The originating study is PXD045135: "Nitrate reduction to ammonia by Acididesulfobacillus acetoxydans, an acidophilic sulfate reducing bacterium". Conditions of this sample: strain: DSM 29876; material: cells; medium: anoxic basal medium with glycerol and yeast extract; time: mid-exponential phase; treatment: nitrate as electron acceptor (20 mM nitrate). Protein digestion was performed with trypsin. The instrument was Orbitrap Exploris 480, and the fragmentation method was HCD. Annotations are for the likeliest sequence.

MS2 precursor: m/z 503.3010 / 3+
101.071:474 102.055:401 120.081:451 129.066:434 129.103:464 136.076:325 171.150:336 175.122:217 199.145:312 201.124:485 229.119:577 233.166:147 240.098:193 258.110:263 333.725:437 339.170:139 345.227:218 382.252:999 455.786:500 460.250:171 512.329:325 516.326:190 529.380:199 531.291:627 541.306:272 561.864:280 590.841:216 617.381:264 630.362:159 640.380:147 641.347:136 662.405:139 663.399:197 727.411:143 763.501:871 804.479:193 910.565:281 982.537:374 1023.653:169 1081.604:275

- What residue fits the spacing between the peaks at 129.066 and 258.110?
  With a residue mass of 129.043, glutamate (E) matches the gap of 129.044.

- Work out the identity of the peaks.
  175.122 = y(1)+ +R, 529.380 = y(4)+ +LIK, 333.725 = y(5)++ +H, 763.501 = y(6)+ +P, 382.252 = y(6)++, 910.565 = y(7)+ +F, 455.786 = y(7)++, 1023.653 = y(8)+ +L, 512.329 = y(8)++, 561.864 = y(9)++ +V, 129.066 = b(2)+ +GA, 258.110 = b(3)+ +E, 617.381 = y(10)-NH3++, 240.098 = b(3)-H2O+, 101.071 = a(2)+, 102.055 = immonium E, 120.081 = immonium F

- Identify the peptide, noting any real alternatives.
  GAEQVLFPHLIKR - 0.99

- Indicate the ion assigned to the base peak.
  m/z 382.252 represents y(6)++, namely the last 6 residues (PHLIKR), charge 2+.